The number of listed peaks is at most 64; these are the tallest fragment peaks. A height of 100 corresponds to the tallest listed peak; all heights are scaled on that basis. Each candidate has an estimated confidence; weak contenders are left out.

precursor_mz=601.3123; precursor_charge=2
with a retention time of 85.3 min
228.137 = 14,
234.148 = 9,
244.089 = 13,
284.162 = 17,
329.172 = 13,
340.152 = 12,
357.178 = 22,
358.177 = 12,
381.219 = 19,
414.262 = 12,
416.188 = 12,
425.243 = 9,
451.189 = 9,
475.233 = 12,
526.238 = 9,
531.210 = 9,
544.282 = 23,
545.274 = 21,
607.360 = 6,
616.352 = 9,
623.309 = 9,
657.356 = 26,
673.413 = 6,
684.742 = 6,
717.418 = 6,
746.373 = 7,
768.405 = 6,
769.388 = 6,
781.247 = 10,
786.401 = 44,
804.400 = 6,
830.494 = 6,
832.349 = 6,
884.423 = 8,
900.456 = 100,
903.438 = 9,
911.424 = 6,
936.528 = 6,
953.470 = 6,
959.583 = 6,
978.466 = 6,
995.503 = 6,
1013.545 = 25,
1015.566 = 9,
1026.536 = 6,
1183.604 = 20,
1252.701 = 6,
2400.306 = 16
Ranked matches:
  STLNEIYFSK | 99%
Chemical formula: C55H84N12O18
Share of listed intensity explained: 50%
Bonds covered: 7 of 9
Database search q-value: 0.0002
Neutral mass: 1200.610 Da
Residues whose order the peaks leave open: S1-T2, S9-K10
What each peak is:
  234.148 y2
  381.219 y3
  544.282 y4
  657.356 y5
  786.401 y6
  900.456 y7
  1013.545 y8
  768.405 y6-H2O
  769.388 y6-NH3
  284.162 b3-H2O
  804.400 b7-NH3
  228.137 internal LN
  357.178 internal LNE

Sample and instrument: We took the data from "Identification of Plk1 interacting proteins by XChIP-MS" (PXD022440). Sample species: Xenopus laevis. The study asks which chromatin-bound and nuclear proteins interact with Polo-like kinase 1 during unperturbed DNA replication in Xenopus egg extracts. Sperm nuclei replicated in extract for 15 or 60 minutes were cross-linked, their chromatin was sheared, and it was immunoprecipitated with anti-Plk1 or pre-immune control serum before shotgun proteomics. Experimental condition: material: chromatin immunoprecipitate from sperm nuclei replicated in egg extract; extract: formaldehyde cross-linked chromatin immunoprecipitation, in-gel tryptic digest. The proteins underwent trypsin digestion. Recorded on TripleTOF 4600.